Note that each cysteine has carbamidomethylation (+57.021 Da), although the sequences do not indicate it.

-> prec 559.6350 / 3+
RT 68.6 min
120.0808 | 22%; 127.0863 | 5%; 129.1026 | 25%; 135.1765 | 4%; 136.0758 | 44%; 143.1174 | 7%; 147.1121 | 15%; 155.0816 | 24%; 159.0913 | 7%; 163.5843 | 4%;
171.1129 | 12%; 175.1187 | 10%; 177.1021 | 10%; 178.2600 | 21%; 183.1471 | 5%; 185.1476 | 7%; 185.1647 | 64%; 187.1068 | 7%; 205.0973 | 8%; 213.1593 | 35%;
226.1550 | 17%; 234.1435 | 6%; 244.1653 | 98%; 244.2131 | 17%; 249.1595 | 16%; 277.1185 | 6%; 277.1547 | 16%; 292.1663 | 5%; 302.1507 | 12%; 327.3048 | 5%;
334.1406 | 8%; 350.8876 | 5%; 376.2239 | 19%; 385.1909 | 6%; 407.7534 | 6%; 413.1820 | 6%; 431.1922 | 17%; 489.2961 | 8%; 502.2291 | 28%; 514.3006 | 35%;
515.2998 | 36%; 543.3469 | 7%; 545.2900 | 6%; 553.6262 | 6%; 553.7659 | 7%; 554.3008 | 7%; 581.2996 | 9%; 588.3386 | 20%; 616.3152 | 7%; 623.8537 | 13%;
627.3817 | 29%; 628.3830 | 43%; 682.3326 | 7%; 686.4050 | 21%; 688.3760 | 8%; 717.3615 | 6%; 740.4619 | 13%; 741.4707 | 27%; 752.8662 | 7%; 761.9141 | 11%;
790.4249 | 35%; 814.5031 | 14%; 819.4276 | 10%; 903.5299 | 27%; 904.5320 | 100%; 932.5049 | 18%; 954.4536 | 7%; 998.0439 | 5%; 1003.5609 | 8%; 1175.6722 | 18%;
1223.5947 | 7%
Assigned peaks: 120.0808 Imm-F; 127.0863 a2; 129.1026 y1-H2O; 136.0758 Imm-Y; 147.1121 y1; 155.0816 b2; 226.1550 y2-H2O; 244.1653 y2; 302.1507 b3; 334.1406 internal GFE; 407.7534 y7(2+); 413.1820 b4-H2O; 431.1922 b4; 489.2961 y8(2+); 502.2291 b5; 553.6262 precursor-H2O(3+); 553.7659 b10(2+); 588.3386 y10(2+); 623.8537 y11(2+); 682.3326 b7-H2O; 686.4050 y6; 688.3760 y12(2+); 717.3615 b13(2+); 761.9141 y13(2+); 790.4249 y14(2+); 814.5031 y7; 1175.6722 y10
Proposed sequence: PGFEAPTYKDTLLPK
Confidence in the match: very high, 99%
Modifications: none
Elemental formula: C79H121N17O23
Calculated monoisotopic mass: 1675.8821 Da
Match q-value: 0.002
Source protein: 4-hydroxyphenylpyruvate dioxygenase (Hpd, P49429)
Location: 158-172
Precursor neutral mass: 1675.883 Da

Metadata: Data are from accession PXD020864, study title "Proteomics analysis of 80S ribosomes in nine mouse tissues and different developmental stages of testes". Species: Mus musculus. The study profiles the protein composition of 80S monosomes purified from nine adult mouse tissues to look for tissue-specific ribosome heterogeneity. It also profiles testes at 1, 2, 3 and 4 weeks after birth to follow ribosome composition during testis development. Digestion protease: trypsin. Note that the data were acquired on Orbitrap Fusion Lumos with HCD fragmentation.